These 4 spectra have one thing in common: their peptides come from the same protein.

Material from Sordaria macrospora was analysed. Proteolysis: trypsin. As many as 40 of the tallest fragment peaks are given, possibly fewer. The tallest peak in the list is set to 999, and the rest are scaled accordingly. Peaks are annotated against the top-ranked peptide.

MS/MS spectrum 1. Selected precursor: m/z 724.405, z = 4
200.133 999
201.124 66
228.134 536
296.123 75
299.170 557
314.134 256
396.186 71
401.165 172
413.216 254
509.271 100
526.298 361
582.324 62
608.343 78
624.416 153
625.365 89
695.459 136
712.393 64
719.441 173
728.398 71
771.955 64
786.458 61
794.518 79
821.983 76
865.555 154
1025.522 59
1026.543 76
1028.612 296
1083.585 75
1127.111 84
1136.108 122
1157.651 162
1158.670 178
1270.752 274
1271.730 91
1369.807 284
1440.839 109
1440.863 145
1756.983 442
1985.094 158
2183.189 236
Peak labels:
| m/z | ion |
|---|---|
| 624.416 | y5 |
| 695.459 | y6 |
| 794.518 | y7 |
| 865.555 | y8 |
| 1028.612 | y9 |
| 1157.651 | y10 |
| 1270.752 | y11 |
| 1369.807 | y12 |
| 1440.863 | y13 |
| 821.983 | y15^2+ |
| 1756.983 | y16 |
| 1985.094 | y18 |
| 2183.189 | y20 |
| 728.398 | y20^3+ |
| 228.134 | b2 |
| 299.170 | b3 |
| 413.216 | b4 |
| 526.298 | b5 |
| 625.365 | b6 |
| 712.393 | b7 |
| 1025.522 | b10 |
| 1083.585 | y20-NH3^2+ |
| 1127.111 | y21-NH3^2+ |
| 396.186 | b4-NH3 |
| 509.271 | b5-NH3 |
| 608.343 | b6-NH3 |
| 296.123 | internal PTD-H2O |
| 314.134 | internal PTD |
| 401.165 | internal SPTD |
Best match: NIANIVSPTDINTTAVIEYAVAHLKVK [0.99]

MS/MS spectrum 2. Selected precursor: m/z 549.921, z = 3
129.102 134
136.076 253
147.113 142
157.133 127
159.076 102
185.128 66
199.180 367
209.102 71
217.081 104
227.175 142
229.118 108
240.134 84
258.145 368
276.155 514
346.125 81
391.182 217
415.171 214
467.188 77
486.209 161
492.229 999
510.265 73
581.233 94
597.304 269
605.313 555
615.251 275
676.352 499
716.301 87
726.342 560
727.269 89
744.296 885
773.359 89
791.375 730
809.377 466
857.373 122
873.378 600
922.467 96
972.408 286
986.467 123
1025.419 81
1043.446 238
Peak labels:
| m/z | ion |
|---|---|
| 147.113 | y1 |
| 276.155 | y2 |
| 391.182 | y3 |
| 492.229 | y4 |
| 605.313 | y5 |
| 676.352 | y6 |
| 791.375 | y7 |
| 415.171 | b3 |
| 486.209 | b4 |
| 615.251 | b5 |
| 744.296 | b6 |
| 857.373 | b7 |
| 972.408 | b8 |
| 1043.446 | b9 |
| 129.102 | y1-H2O |
| 258.145 | y2-H2O |
| 773.359 | y7-H2O |
| 727.269 | b6-NH3 |
| 716.301 | a6 |
| 157.133 | internal AI-CO |
| 185.128 | internal AI |
| 209.102 | internal HA |
| 217.081 | internal TD |
| 229.118 | internal LD |
| 346.125 | internal TDE |
| 467.188 | internal HAEE |
| 136.076 | Imm-Y |
Best match: YNHAEELDAITDEK [0.99]

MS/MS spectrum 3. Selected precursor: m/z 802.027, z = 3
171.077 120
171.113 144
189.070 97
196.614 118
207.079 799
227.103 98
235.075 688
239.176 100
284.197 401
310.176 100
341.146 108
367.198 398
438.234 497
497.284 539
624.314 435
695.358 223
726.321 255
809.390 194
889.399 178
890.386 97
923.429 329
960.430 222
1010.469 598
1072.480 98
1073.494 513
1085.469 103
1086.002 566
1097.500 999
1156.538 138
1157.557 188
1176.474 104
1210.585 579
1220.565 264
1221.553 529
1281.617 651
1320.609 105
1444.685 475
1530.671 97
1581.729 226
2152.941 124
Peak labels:
| m/z | ion |
|---|---|
| 310.176 | y2 |
| 367.198 | y3 |
| 438.234 | y4 |
| 624.314 | y5 |
| 695.358 | y6 |
| 809.390 | y7 |
| 923.429 | y8 |
| 1010.469 | y9 |
| 1097.500 | y10 |
| 1210.585 | y11 |
| 1281.617 | y12 |
| 1444.685 | y13 |
| 235.075 | b2 |
| 171.077 | b2-CH4SO |
| 1176.474 | b10-H2O |
| 207.079 | a2 |
| 227.103 | internal PE |
| 341.146 | internal PEN |
| 726.321 | internal PENTFH |
Best match: M[+15.9949]SPENTFHYALSSNNAWAGYK [0.99]

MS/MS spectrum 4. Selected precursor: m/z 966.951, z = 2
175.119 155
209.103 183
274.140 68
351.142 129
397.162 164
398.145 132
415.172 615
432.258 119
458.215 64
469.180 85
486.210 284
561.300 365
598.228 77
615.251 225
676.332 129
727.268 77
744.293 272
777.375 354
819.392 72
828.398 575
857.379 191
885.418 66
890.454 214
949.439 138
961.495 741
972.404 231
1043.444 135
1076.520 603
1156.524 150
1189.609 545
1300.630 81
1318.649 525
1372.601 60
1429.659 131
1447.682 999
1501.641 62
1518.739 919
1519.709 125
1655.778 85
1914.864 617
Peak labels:
| m/z | ion |
|---|---|
| 175.119 | y1 |
| 432.258 | y3 |
| 561.300 | y4 |
| 676.332 | y5 |
| 777.375 | y6 |
| 890.454 | y7 |
| 961.495 | y8 |
| 1076.520 | y9 |
| 1189.609 | y10 |
| 1318.649 | y11 |
| 1447.682 | y12 |
| 1518.739 | y13 |
| 1655.778 | y14 |
| 828.398 | y14^2+ |
| 885.418 | y15^2+ |
| 415.172 | b3 |
| 486.210 | b4 |
| 615.251 | b5 |
| 744.293 | b6 |
| 857.379 | b7 |
| 972.404 | b8 |
| 1043.444 | b9 |
| 1156.524 | b10 |
| 1372.601 | b12 |
| 1501.641 | b13 |
| 1300.630 | y11-H2O |
| 819.392 | y14-H2O^2+ |
| 397.162 | b3-H2O |
| 398.145 | b3-NH3 |
| 469.180 | b4-NH3 |
| 598.228 | b5-NH3 |
| 727.268 | b6-NH3 |
| 458.215 | a4 |
| 209.103 | internal HA |
Best match: YNHAEELDAITDEKER [0.99]

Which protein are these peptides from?
Carbonic anhydrase (cas1, C1L335).

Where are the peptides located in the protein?
MSPENTFHYALSSNNAWAGYK (1-21), NIANIVSPTDINTTAVIEYAVAHLKVK (68-94), YNHAEELDAITDEK (132-145), YNHAEELDAITDEKER (132-147).

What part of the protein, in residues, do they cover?
Sequence coverage: 64/234 residues, 27%.